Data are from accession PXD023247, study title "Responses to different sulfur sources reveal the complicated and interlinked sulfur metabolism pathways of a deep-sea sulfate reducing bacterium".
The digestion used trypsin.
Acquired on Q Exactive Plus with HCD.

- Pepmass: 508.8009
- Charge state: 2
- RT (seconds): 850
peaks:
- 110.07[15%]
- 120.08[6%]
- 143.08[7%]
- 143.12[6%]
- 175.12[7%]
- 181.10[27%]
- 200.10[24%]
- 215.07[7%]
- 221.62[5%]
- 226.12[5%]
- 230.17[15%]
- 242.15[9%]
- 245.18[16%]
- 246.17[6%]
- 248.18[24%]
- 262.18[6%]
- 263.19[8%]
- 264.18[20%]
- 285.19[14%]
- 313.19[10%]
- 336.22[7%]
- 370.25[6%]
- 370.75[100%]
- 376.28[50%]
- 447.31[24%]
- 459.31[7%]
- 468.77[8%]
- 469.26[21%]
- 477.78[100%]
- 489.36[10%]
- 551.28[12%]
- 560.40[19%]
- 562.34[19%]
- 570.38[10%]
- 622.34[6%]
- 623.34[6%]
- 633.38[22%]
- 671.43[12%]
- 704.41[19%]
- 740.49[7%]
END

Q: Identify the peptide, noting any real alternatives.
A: {"AAGLAADAK[TMT6plex]": 0.99}

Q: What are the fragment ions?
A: 376.28 -> y1; 447.31 -> y2; 200.10 -> b3; 633.38 -> y4; 704.41 -> y5; 562.34 -> y3; 230.17 -> whole tag; 285.19 -> a4; 313.19 -> b4; 242.15 -> AGL internal; 143.08 -> b2

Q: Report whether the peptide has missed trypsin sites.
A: None present.

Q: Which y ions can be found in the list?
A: y1, y2, y3, y4 and y5.

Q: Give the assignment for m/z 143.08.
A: The identity of the m/z 143.08 peak is b2: the first 2 residues (AA), charge 1+.